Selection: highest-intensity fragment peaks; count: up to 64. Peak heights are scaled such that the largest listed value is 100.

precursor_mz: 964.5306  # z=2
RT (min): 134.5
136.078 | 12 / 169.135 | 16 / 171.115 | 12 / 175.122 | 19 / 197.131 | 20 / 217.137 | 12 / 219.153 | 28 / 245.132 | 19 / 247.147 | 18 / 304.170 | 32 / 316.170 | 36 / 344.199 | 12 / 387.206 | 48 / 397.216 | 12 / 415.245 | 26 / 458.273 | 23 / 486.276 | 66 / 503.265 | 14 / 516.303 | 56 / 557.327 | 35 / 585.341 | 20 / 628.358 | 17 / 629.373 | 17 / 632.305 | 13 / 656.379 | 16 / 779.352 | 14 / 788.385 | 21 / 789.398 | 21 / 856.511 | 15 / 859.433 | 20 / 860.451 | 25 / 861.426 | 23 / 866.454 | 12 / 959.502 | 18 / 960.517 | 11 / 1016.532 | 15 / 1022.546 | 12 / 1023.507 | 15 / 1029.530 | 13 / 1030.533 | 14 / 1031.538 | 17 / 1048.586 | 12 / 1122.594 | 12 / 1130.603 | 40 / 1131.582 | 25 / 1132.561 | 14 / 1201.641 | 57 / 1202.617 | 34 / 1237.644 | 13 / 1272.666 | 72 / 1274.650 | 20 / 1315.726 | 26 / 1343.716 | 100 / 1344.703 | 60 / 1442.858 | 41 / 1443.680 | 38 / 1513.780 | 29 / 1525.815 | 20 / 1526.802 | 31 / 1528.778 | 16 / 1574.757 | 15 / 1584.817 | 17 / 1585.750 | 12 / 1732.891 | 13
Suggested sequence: VPFAAVAAANC(cam)INIPLMR
P(correct): 99%
PTMs: carbamidomethylation on C11 | Formula: C86H142N24O22S2 | Calculated mass: 1927.0172 Da | Precursor mass error: +15.3 ppm | Share of listed intensity explained: 44% | Backbone bonds with an ion: 13 of 17 | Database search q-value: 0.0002 | Peptide ends: one end was not made by the enzyme
Fragment matches: a2 = 169.135; y1 = 175.122; b2 = 197.131; int(PFA) = 316.170; b3 = 344.199; int(PFAA) = 387.206; b4-H2O = 397.216; b5 = 486.276; y4 = 516.303; b6 = 585.341; y5 = 629.373; b7 = 656.379; y7 = 856.511; y16^2 = 866.454; y8 = 1016.532; y9 = 1130.603; y10 = 1201.641; y11 = 1272.666; y12 = 1343.716; y14 = 1513.780; y15 = 1584.817

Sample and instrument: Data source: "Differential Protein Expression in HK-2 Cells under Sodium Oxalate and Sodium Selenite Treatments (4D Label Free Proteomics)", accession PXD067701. The sample was prepared from Homo sapiens. The sample: strain: HK-2; material: cells. Digestion: trypsin. MS instrument: Q Exactive | fragmentation: HCD.